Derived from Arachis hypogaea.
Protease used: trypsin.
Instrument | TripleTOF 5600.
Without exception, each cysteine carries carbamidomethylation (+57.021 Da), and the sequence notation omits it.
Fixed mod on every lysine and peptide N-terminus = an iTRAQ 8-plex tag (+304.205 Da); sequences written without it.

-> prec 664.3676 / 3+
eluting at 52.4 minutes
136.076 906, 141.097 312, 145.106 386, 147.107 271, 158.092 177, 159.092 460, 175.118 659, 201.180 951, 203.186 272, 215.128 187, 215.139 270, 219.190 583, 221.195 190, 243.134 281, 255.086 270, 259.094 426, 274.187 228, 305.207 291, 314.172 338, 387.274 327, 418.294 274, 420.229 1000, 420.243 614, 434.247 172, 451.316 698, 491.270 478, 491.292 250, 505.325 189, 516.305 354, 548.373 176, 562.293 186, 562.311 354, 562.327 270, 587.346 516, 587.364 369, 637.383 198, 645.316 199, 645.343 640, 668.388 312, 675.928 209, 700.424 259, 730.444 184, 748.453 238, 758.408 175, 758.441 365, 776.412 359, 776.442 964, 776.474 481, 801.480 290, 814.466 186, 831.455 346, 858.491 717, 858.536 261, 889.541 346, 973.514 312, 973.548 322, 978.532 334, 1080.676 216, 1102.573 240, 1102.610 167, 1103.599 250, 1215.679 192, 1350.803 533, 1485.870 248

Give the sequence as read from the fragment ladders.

The precursor ion at m/z 664.3676 carries charge 3+, so its neutral mass is 1990.081 Da.

From the C-terminus, the y series, with water plus one proton (19.018) as its origin:
y1 175.118: +156.100 = R
y2 274.187: +99.069 = V
y3 387.274: +113.087 = L/I
y4 516.305: +129.031 = E
y5 587.346: +71.041 = A
y6 700.424: +113.078 = L/I
y7 801.480: +101.056 = T
y8 858.491: +57.011 = G
y10 1102.573: +244.082 = a gap (could be D + E, or M(+15.99) + P, in either order)
MH+ minus the last y ion: 888.52 = an unassigned stretch

Start at 1.007 (a proton) and follow the b series from the N-terminus:
b1 420.243: +419.236 = possibly D, after taking off the terminal +304.21
b2 491.270: +71.027 = A
b3 562.311: +71.041 = A
b5 776.442: +214.131 = a gap (could be L/I + T, in either order)
b6 889.541: +113.099 = L/I

From these steps alone: (419.236 Da)AA(214.131 Da)L(244.082 Da)GTLAELVR. Each L may be isoleucine.

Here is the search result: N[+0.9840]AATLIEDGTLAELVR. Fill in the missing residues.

The gap of 419.236 is [+304.2054]-N[+0.9840], calculated 419.232.
The gap of 214.131 is TL, calculated 214.132.
The gap of 244.082 is ED, calculated 244.070.
Its calculated mass is 1990.089 Da, and the precursor gives 1990.081.

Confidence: 99%
Peak identities: 175.118 -> y1; 274.187 -> y2; 387.274 -> y3; 516.305 -> y4; 587.346 -> y5; 700.424 -> y6; 801.480 -> y7; 858.491 -> y8; 973.548 -> y9; 1102.573 -> y10; 1215.679 -> y11; 420.243 -> b1; 491.270 -> b2; 562.311 -> b3; 776.442 -> b5; 889.541 -> b6; 158.092 -> y1-NH3; 645.343 -> b4-H2O; 758.441 -> b5-H2O; 748.453 -> a5; 314.172 -> LAE internal